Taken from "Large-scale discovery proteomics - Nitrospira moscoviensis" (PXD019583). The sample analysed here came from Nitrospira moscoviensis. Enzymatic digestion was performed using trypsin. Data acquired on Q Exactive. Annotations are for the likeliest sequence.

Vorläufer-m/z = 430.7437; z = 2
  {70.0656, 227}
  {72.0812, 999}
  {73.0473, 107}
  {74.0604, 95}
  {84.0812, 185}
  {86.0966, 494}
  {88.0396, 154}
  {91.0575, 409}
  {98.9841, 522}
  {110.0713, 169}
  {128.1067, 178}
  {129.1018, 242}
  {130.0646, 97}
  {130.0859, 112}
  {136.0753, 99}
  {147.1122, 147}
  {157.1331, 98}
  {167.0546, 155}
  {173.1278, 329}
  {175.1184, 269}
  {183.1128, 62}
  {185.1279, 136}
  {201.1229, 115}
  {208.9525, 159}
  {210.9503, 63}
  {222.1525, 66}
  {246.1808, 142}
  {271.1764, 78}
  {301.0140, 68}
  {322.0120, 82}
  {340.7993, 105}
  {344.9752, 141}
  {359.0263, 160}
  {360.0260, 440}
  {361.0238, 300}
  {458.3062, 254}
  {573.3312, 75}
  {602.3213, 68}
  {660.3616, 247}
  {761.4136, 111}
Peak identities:
175.1184 → y1 +R
458.3062 → y4 +GLL
573.3312 → y5 +D
660.3616 → y6 +S
761.4136 → y7 +T
201.1229 → b2 +VT
271.1764 → y2-NH3
183.1128 → b2-H2O
173.1278 → a2
72.0812 → imm V
74.0604 → imm T
86.0966 → imm L/I
88.0396 → imm D
Call: VTSDGLLR [99%]
Mods: none
Chemical formula: C36H65N11O13
Theoretical neutral mass: 859.4763 Da
Mass error: -4.0 ppm
Residues the ladder does not order: G5-L7